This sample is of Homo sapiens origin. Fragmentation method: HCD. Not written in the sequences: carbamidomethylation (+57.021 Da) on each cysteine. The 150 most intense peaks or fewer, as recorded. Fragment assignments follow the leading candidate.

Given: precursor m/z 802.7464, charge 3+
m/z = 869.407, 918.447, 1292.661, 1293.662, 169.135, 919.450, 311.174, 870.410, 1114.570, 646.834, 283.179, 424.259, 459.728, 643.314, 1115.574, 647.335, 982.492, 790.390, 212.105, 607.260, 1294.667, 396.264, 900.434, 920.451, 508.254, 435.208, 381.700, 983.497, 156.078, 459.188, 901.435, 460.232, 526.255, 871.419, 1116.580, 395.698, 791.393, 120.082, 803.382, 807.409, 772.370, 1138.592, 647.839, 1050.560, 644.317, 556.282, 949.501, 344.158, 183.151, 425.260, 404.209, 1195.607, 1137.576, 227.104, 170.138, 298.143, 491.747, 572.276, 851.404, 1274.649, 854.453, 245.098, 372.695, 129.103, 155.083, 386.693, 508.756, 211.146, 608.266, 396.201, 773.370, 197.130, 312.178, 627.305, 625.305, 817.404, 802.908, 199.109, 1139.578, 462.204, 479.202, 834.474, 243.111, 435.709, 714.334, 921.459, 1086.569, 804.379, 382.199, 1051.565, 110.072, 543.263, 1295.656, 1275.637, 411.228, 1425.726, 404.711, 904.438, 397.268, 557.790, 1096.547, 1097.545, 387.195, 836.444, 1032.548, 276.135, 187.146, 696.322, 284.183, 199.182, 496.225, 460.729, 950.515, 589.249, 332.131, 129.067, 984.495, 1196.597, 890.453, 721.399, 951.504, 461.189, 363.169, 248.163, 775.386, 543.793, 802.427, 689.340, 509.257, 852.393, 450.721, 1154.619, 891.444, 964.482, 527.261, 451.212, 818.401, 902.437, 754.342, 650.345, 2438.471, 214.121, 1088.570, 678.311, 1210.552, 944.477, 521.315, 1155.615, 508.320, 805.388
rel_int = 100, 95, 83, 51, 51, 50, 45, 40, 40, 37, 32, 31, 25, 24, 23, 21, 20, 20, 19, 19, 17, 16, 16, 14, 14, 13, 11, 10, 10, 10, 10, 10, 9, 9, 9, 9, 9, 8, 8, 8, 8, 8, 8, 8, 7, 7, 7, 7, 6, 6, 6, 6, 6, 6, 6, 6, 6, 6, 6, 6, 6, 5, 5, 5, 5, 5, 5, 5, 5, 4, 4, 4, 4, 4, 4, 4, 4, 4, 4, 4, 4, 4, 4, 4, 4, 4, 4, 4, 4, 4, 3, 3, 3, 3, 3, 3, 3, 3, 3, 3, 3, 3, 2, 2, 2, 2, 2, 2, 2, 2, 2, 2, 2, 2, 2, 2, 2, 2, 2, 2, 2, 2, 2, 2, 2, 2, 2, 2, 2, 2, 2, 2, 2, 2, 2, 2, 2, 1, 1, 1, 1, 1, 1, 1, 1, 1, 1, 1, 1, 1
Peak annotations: y1 = 156.08, y2 = 243.11, y3 = 344.16, y4 = 459.19, y5 = 572.28, y8 = 869.41, y8^2+ = 435.21, y9 = 982.49, y9^2+ = 491.75, y11 = 1138.59, y12 = 1195.61, y13 = 1292.66, y13^2+ = 646.83, b2 = 199.11, b5 = 556.28, b6 = 643.31, b7 = 790.39, b8 = 918.45, b10 = 1114.57, y7-H2O = 754.34, y8-H2O = 851.40, y9-H2O = 964.48, y13-H2O = 1274.65, b6-H2O = 625.31, b7-H2O = 772.37, b8-CH4SO = 854.45, b8-H2O = 900.43, b9-CH4SO = 951.50, a8 = 890.45, a10 = 1086.57, int. PG = 155.08, int. PV-CO = 169.14, int. PI-CO = 183.15, int. PV = 197.13, int. PI = 211.15, int. PGG = 212.11, int. GGV = 214.12, int. PE = 227.10, int. PM(ox) = 245.10, int. FQ = 276.14, int. PEA = 298.14, int. VPGG = 311.17, int. PM(ox)S = 332.13, int. SFQ = 363.17, int. LPEA = 411.23, int. PGGVL = 424.26, int. PM(ox)SF = 479.20, int. PGGVLP = 521.32, int. PEALD = 526.26, int. PM(ox)SFQ = 607.26, int. PEALDT = 627.31, int. PIPM(ox)SF = 689.34, immonium H = 110.07, immonium F = 120.08, int. PV-CO 13C = 170.14, int. VPGG 13C = 312.18, int. PGGVL 13C = 425.26, y8^2+ 13C = 435.71, int. PEALD 13C = 527.26, int. PM(ox)SFQ 13C = 608.27, b6 13C = 644.32, y13^2+ 13C = 647.34, y13^2+ 13C2 = 647.84, b7-H2O 13C = 773.37, b7 13C = 791.39, y8 13C = 870.41, y8 13C2 = 871.42, b8-H2O 13C = 901.44, b8-H2O 13C2 = 902.44, b8 13C = 919.45, b8 13C2 = 920.45, b8 13C3 = 921.46, y9 13C = 983.50, y9 13C2 = 984.50, b10 13C = 1115.57, b10 13C2 = 1116.58, y13 13C = 1293.66, y13 13C2 = 1294.67
Matches:
  TPIPM(ox)SFQPVPGGVLPEALDTSH (99%)
Modifications: oxidation on M5
Calculated monoisotopic mass: 2405.1937 Da
Mass error: +9.8 ppm
Taxon: Homo sapiens
Measured neutral mass: 2405.217 Da
Residues whose order the peaks leave open: T1-P2, I3-M5, P9-V10, G13-V14, P16-A18